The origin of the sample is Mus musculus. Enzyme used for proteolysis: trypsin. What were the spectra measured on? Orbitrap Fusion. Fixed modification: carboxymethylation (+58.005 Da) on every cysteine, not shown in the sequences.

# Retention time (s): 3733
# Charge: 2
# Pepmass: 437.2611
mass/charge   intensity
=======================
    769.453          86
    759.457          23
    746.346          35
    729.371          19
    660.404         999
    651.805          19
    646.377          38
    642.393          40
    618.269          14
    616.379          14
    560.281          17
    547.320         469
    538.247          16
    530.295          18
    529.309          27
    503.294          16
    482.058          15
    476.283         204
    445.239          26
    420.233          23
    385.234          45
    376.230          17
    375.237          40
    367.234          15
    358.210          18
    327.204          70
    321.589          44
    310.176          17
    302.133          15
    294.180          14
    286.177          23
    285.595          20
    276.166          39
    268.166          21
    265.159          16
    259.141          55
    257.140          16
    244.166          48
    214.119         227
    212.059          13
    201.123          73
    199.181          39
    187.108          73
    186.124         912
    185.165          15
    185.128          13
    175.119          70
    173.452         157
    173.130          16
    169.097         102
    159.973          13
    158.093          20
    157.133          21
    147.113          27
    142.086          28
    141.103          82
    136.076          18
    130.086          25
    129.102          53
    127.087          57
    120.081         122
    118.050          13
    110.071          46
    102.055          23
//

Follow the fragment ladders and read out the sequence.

The 2+ precursor at m/z 437.2611 corresponds to a neutral mass of 872.508 Da.

y series (read from the C-terminus; start 19.018, water plus a proton):
y1 175.119: +156.101 = R
y2 276.166: +101.047 = T
y3 375.237: +99.071 = V
y4 476.283: +101.046 = T
y5 547.320: +71.037 = A
y6 660.404: +113.084 = L/I
From: last y ion; to: whole peptide (MH+); difference: 213.11 = a gap that could be G + R, or N + V

b ions, from the N-terminus, starting at a proton (1.007):
b2 214.119: +213.112 = a gap that could be G + R, or N + V
b3 327.204: +113.085 = L/I

Sequence with mass gaps: {213.112}LATVTR. Leu and Ile weigh the same, so both are written L.

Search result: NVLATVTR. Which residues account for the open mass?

213.112: NV, 213.111 by calculation
Its calculated mass is 872.508 Da, and the precursor gives 872.508.

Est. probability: 99%
Identified fragments: 660.404 (y6) | 186.124 (a2) | 547.320 (y5) | 214.119 (b2) | 476.283 (y4) | 201.123 (TV internal) | 327.204 (b3) | 175.119 (y1) | 259.141 (y2-NH3) | 375.237 (y3) | 642.393 (y6-H2O) | 276.166 (y2) | 529.309 (y5-H2O) | 286.177 (LAT internal) | 157.133 (LA-CO internal) | 268.166 (LAT-H2O internal) | 158.093 (y1-NH3) | 358.210 (y3-NH3) | 530.295 (y5-NH3) | 310.176 (b3-NH3) | 173.130 (TV-CO internal) | 265.159 (y5-H2O(2+)) | 185.128 (LA internal)